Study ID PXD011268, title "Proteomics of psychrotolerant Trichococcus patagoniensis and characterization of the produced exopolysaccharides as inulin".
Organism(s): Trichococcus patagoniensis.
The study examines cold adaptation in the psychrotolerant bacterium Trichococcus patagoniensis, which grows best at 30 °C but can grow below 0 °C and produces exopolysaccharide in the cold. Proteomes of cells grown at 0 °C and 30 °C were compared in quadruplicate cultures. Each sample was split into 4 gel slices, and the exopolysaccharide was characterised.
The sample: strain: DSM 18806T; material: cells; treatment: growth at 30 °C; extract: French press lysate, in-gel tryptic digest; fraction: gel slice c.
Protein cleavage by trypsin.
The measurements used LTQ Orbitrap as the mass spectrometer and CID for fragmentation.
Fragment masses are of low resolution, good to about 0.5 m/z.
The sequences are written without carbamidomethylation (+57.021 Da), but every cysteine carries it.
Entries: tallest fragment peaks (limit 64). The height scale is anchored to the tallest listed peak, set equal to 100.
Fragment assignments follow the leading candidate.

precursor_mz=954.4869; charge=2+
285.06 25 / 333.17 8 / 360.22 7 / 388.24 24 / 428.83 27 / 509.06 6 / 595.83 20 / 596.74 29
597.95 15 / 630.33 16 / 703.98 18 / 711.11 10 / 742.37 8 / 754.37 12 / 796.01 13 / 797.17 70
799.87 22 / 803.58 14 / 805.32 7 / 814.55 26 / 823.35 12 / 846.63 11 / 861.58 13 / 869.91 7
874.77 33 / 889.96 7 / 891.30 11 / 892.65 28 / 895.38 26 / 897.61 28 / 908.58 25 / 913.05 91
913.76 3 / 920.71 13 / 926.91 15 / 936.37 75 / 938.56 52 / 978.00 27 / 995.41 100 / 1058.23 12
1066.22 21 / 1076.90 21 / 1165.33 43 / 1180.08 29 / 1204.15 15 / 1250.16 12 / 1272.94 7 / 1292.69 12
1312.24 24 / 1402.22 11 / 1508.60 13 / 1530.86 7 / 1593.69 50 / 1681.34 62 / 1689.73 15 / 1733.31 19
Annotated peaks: 360.22 = y3, 995.41 = y9, 1165.33 = y11, 1593.69 = y15, 797.17 = y15(2+), 814.55 = b9, 895.38 = b10-18, 1530.86 = b16-18
Possible peptides:
1. GSAVPALFAVYQDATGNAR (prob. 99%)
PTMs: none; Formula: C84H130N24O27; Theoretical neutral mass: 1906.9537 Da; Bonds covered: 5 of 18; Protein: Ketol-acid reductoisomerase (NADP(+)) (ilvC, A0A2T5IKW6); Measured neutral mass: 1906.959 Da; Order taken from the database: G1-V4, P5-F8, Y11-G16, N17-R19